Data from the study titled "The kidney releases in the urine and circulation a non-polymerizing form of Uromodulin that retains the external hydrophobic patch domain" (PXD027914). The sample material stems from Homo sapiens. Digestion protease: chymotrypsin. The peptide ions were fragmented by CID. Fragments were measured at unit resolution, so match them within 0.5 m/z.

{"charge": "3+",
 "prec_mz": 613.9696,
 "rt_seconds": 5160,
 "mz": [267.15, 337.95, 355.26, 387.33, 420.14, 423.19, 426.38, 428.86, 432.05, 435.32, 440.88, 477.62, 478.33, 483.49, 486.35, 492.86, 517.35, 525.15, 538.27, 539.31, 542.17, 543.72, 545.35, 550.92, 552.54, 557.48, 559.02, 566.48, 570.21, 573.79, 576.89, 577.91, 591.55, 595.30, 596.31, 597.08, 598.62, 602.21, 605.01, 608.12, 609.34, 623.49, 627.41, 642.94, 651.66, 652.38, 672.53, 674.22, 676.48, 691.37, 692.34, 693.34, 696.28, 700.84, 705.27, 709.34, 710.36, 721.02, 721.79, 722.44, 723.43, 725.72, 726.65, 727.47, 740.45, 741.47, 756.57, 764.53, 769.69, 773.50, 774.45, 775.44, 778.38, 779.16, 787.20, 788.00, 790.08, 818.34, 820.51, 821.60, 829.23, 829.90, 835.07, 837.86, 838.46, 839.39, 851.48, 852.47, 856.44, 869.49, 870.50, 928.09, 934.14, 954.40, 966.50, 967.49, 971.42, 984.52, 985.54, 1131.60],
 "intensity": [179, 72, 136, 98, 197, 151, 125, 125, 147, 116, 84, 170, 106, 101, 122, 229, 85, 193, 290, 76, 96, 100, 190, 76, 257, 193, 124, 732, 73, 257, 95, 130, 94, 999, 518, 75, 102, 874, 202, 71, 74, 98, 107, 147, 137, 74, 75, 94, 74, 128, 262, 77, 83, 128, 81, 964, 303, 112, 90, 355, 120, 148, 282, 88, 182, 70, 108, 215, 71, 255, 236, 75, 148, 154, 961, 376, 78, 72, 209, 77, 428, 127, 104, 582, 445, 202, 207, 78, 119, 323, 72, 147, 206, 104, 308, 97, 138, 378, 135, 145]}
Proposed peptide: ELRVELEDFNGN[Deamidated]RTF
Certainty: 0.98
PTMs: deamidation on N12 | Calculated monoisotopic mass: 1838.8799 Da | Precursor mass error: +3.8 ppm | Matched intensity: 49% | Cleavages seen: 10 of 14 | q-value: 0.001 | From protein: Ficolin-3 (FCN3, O75636) | Protein positions: 178-192 | Measured neutral mass: 1838.887 Da | Stretches of unproven order: E1-E5
Peak identities:
y2	267.15
y3	423.19
y7++	428.86
b7++	435.32
y8++	486.35
b8++	492.86
y4	538.27
y4 13C	539.31
y9++	550.92
b9++	566.48
y5	595.30
y5 13C	596.31
parent-H2O+++	608.12
b5-H2O	609.34
b10++	623.49
b5	627.41
y6-H2O	691.37
y6-NH3	692.34
y6-NH3 13C	693.34
y6	709.34
y6 13C	710.36
b6-H2O	722.44
b6	740.45
b6 13C	741.47
b13++	787.20
b14++	837.86
b7-H2O	851.48
y7	856.44
b7	869.49
b7 13C	870.50
b8-H2O	966.50
b8-H2O 13C	967.49
y8	971.42
b8	984.52
b8 13C	985.54
b9	1131.60